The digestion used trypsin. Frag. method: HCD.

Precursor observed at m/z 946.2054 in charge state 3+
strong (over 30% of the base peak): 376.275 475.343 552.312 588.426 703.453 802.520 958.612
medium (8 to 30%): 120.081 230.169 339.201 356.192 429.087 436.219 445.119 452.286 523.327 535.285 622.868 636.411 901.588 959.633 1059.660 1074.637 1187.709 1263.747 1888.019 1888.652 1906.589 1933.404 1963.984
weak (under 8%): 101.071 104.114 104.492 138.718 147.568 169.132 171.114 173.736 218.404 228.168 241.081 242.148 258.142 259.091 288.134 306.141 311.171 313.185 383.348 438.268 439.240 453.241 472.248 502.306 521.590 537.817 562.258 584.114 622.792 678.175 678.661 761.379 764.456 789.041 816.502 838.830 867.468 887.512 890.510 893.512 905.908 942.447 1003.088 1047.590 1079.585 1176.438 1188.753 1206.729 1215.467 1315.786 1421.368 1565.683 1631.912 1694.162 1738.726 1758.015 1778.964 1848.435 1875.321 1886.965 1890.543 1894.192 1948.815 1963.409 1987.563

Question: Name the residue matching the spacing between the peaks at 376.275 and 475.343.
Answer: The gap is 99.068, which matches valine (V), residue mass 99.068.

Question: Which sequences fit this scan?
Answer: LGANPVPLQLAIGAEEGFTGVVDLVK(tmt)
Match confidence: highly likely
Next best: -

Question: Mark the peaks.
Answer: y1 = 376.28 | y2 = 475.34 | y3 = 588.43 | y4 = 703.45 | y5 = 802.52 | y6 = 901.59 | y7 = 958.61 | y8 = 1059.66 | y9 = 1206.73 | y10 = 1263.75 | b2 = 171.11 | b3 = 242.15 | b4 = 356.19 | b5 = 453.24 | b6 = 552.31 | b9 = 890.51 | b11 = 1074.64 | b12 = 1187.71 | b5-NH3 = 436.22 | b6-NH3 = 535.29 | EE-H2O internal = 241.08 | TGV internal = 258.14 | EE internal = 259.09 | NPV internal = 311.17 | QLA internal = 313.19 | PLQ internal = 339.20 | VPLQ internal = 438.27 | PLQL internal = 452.29 | PLQLAI internal = 636.41 | imm Q = 101.07 | imm F = 120.08 | cleaved tag = 230.17

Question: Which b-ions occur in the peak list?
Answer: b2, b3, b4, b5, b6, b9, b11 and b12.

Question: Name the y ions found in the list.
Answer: y1, y2, y3, y4, y5, y6, y7, y8, y9 and y10.

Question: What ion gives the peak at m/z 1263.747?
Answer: At m/z 1263.747: y10, corresponding to the last 10 residues (GFTGVVDLVK), charge 1+.

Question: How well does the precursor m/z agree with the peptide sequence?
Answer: Referenced to the computed m/z of 946.2056, the error is -0.2 ppm.